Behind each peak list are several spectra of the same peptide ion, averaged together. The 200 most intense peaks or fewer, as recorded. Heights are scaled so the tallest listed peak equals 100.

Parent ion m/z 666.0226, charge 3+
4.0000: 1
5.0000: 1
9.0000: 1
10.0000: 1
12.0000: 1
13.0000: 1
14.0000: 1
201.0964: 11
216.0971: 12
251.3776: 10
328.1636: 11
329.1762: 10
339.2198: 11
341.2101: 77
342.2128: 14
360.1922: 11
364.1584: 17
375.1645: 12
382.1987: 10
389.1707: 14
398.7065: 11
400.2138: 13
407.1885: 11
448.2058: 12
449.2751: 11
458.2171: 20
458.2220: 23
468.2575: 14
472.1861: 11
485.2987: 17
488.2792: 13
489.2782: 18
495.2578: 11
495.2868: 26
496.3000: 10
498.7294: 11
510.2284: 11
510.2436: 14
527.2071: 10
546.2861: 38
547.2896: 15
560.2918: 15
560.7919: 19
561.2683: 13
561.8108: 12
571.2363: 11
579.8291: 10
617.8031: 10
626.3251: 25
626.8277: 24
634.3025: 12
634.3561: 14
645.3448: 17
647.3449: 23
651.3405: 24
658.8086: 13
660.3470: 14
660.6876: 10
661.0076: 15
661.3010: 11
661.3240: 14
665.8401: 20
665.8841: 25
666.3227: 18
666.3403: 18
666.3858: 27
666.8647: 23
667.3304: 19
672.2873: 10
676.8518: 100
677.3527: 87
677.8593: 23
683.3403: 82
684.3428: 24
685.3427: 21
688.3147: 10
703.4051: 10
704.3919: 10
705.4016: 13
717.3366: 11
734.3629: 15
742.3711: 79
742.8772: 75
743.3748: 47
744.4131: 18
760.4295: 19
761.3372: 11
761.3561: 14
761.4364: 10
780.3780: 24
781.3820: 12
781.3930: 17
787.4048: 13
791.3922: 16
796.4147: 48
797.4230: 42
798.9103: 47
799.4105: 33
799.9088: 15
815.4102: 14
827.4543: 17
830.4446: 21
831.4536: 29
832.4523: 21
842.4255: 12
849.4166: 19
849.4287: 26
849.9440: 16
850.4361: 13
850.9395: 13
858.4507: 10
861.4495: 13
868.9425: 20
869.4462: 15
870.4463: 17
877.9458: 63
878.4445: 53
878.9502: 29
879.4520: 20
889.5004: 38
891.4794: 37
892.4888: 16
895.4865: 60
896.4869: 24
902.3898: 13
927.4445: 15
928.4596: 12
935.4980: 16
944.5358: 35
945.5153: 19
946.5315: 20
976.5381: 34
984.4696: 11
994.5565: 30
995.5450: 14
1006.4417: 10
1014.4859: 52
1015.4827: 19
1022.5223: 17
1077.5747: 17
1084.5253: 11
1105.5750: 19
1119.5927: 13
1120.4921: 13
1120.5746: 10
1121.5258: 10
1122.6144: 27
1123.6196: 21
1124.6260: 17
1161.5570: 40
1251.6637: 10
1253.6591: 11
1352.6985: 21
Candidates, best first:
1. GALGTLMTEGAVVIHGENVK, high, 99%
Monoisotopic mass: 1995.0459 Da; Matched intensity: 48%; Cleavages seen: 12 of 19
Annotated peaks: y3-18 (342.2128), b5-18 (382.1987), y7(2+) (398.7065), b5 (400.2138), internal-VVIH (449.2751), b6-18 (495.2868), y5 (546.2861), y5 M+1 (547.2896), y11(2+) (561.8108), y12-17(2+) (617.8031), y12(2+) (626.3251), y12(2+) M+1 (626.8277), prec-17(3+) (660.3470), prec-17(3+) M+1 (660.6876), y13(2+) (676.8518), y13(2+) M+1 (677.3527), y13(2+) M+2 (677.8593), y6 (683.3403), y6 M+1 (684.3428), y6 M+2 (685.3427), y14(2+) (742.3711), y14(2+) M+1 (742.8772), y14(2+) M+2 (743.3748), y7 (796.4147), y7 M+1 (797.4230), y15(2+) (798.9103), y15(2+) M+1 (799.4105), y15(2+) M+2 (799.9088), y16(2+) (849.4287), y16(2+) M+1 (849.9440), y16(2+) M+2 (850.4361), y16(2+) M+3 (850.9395), y17-18(2+) (868.9425), y17-18(2+) M+1 (869.4462), y17(2+) (877.9458), y17(2+) M+1 (878.4445), y17(2+) M+2 (878.9502), y17(2+) M+3 (879.4520), y8 (895.4865), y8 M+1 (896.4869), y9-18 (976.5381), b11-18 (984.4696), y9 (994.5565), y9 M+1 (995.5450), y11-17 (1105.5750), y11 (1122.6144), y11 M+1 (1123.6196), y11 M+2 (1124.6260), y12 (1251.6637), y13 (1352.6985)

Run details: This one is from Zea mays. The fragmentation method was CID.